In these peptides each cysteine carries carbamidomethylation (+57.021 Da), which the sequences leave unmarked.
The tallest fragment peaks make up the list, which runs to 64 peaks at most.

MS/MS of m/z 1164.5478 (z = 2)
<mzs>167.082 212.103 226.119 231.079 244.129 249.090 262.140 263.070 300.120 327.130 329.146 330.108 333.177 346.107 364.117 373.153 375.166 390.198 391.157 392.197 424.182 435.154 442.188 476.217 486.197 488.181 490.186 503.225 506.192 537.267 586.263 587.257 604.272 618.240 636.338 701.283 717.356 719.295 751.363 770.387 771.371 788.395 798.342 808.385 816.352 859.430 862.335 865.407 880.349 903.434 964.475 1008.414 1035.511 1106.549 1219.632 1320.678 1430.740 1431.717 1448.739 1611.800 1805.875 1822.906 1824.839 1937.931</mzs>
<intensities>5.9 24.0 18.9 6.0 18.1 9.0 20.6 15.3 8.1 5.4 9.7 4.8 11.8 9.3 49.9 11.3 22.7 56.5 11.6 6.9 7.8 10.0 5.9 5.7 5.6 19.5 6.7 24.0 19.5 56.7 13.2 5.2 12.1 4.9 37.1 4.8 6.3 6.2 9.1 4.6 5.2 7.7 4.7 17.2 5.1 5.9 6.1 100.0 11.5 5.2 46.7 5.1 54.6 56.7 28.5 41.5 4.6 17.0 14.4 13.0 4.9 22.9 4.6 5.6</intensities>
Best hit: AATM[Oxidation]DPNYQTLAAVGGDVFGADK
Est. probability: 0.99
Molecular formula: C100H154N26O36S
Monoisotopic mass: 2327.0740 Da
Bonds covered: 18 of 22
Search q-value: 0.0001
Neutral mass: 2327.081 Da
Stretches of unproven order: A1-T3, P6-N7, D22-K23
Interpreted peaks: 262.140 [y2]; 333.177 [y3]; 390.198 [y4]; 537.267 [y5]; 636.338 [y6]; 751.363 [y7]; 808.385 [y8]; 865.407 [y9]; 964.475 [y10]; 1035.511 [y11]; 1106.549 [y12]; 1219.632 [y13]; 1320.678 [y14]; 1448.739 [y15]; 1611.800 [y16]; 1822.906 [y18]; 1937.931 [y19]; 244.129 [b3]; 506.192 [b5]; 880.349 [b8]; 1008.414 [b9]; 1430.740 [y15-18]; 1431.717 [y15-17]; 1805.875 [y18-17]; 903.434 [y18-17(2+)]; 226.119 [b3-18]; 373.153 [b4-18]; 488.181 [b5-18]; 816.352 [b8-64]; 862.335 [b8-18]; 212.103 [internal PN]; 231.079 [internal TM[Oxidation]-18]; 249.090 [internal TM[Oxidation]]; 263.070 [internal M[Oxidation]D]; 327.130 [internal DPN]; 329.146 [internal VGGD]; 346.107 [internal TM[Oxidation]D-18]; 364.117 [internal TM[Oxidation]D]; 375.166 [internal PNY]; 435.154 [internal ATM[Oxidation]D]; 503.225 [internal PNYQ]; 604.272 [internal PNYQT]; 717.356 [internal PNYQTL]

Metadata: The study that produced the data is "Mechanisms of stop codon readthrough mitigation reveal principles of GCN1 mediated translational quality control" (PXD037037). Organisms in this study: Caenorhabditis elegans and Homo sapiens. Enzyme used for proteolysis: trypsin. Spectra were acquired by HCD fragmentation; the instrument was Q Exactive HF.